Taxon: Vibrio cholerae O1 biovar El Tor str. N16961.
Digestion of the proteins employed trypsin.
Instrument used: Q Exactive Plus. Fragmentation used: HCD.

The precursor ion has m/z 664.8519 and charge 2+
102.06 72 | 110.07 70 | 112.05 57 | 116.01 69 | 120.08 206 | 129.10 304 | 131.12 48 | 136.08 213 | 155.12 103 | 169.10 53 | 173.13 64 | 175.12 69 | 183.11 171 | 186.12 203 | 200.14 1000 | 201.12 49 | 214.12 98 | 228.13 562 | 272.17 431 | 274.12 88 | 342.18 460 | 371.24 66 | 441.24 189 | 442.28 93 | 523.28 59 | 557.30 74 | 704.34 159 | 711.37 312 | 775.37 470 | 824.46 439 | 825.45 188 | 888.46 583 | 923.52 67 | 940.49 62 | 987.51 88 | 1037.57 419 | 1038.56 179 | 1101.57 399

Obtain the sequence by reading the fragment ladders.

Precursor (2+) at m/z 664.8519: neutral mass 1327.689 Da.

Beginning at water plus a proton (19.018), read the y ions from the C-terminus:
y1 175.12: +156.10 = R
y2 272.17: +97.05 = P
y3 371.24: +99.07 = V
y4 442.28: +71.04 = A
y5 557.30: +115.02 = D
y6 704.34: +147.04 = M(+15.99)
y7 775.37: +71.03 = A
y8 888.46: +113.09 = L/I
y10 1101.57: +213.11 = a gap that may be G + R, or N + V (this step gives no order)
Gap from the last y ion to MH+: 227.13 = a gap that may be A + R, or L/I + N, or Q + V (this step gives no order)

Starting from a proton (1.007), the b series reads from the N-terminus:
b2 228.13: +227.12 = a gap that may be A + R, or L/I + N, or Q + V (this step gives no order)
b3 342.18: +114.05 = N
b4 441.24: +99.06 = V

Combined: [227.12 Da]NVLAM[+15.9949]DAVPR. These steps give only the mass of each gap. L is written for L/I.

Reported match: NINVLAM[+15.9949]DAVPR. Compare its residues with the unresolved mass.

The gap of 227.12 is NI, calculated 227.127.
Its calculated mass is 1327.692 Da, and the precursor gives 1327.689.

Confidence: 0.99
Marked peaks: 175.12 [y1 +R], 272.17 [y2 +P], 371.24 [y3 +V], 442.28 [y4 +A], 557.30 [y5 +D], 704.34 [y6 +M[+15.9949]], 775.37 [y7 +A], 888.46 [y8 +L], 1101.57 [y10 +NV], 228.13 [b2 +NI], 342.18 [b3 +N], 441.24 [b4 +V], 711.37 [y7-CH4SO], 824.46 [y8-CH4SO], 923.52 [y9-CH4SO], 1037.57 [y10-CH4SO], 200.14 [a2], 186.12 [internal-NV-CO], 214.12 [internal-NV]